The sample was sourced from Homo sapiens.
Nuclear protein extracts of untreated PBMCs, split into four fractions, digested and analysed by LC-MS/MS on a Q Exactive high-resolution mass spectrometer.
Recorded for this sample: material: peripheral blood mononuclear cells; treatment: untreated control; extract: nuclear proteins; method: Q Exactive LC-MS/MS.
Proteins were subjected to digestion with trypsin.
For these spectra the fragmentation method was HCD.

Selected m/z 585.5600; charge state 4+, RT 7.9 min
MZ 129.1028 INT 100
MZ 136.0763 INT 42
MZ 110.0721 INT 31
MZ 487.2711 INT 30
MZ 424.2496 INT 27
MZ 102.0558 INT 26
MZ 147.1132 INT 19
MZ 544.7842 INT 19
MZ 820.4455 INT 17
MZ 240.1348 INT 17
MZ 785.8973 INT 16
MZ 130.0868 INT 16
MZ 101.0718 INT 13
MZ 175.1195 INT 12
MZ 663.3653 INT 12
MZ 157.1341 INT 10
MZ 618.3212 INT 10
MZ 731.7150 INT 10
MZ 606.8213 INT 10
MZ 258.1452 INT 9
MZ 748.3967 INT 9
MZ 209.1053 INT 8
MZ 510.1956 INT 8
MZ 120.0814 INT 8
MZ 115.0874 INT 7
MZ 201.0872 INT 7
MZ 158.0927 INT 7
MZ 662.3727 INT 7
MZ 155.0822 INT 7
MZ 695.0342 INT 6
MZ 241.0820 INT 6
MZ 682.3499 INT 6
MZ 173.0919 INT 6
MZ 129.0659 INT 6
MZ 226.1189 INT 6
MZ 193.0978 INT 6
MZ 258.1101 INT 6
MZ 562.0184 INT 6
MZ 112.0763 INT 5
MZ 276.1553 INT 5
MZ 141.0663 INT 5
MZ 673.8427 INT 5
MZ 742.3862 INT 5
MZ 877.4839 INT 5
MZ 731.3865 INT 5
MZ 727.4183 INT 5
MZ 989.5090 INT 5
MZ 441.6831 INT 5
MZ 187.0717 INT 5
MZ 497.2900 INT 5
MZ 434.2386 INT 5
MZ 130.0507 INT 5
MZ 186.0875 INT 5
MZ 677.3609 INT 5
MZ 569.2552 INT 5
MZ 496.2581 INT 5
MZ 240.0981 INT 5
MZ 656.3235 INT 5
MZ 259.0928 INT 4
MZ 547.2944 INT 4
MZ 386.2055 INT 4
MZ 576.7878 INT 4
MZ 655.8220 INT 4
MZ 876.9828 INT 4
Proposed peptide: KQ(deam)AEEIGEKLHRTELATQEK (0.75) or KQAEEIGEKLHRTELATQEK at M+1 (0.10)
Deamidation and a 13C precursor both add about 1 Da.
What each peak is (top candidate):
m/z 101.0718: Q immonium
m/z 102.0558: E immonium
m/z 110.0721: H immonium
m/z 129.1028: y(1)-H2O
m/z 130.0868: y(1)-NH3
m/z 147.1132: y(1)
m/z 240.1348: b(2)-H2O
m/z 258.1452: b(2)
m/z 276.1553: y(2)
m/z 386.2055: y(3)-H2O
m/z 547.2944: y(14)+++
m/z 569.2552: b(5)-H2O
m/z 606.8213: y(10)++
m/z 663.3653: y(11)++
m/z 682.3499: b(6)-H2O
m/z 727.4183: y(12)++
m/z 731.7150: b(19)+++
m/z 820.4455: y(14)++
m/z 876.9828: y(15)++
m/z 877.4839: y(15)++ isotope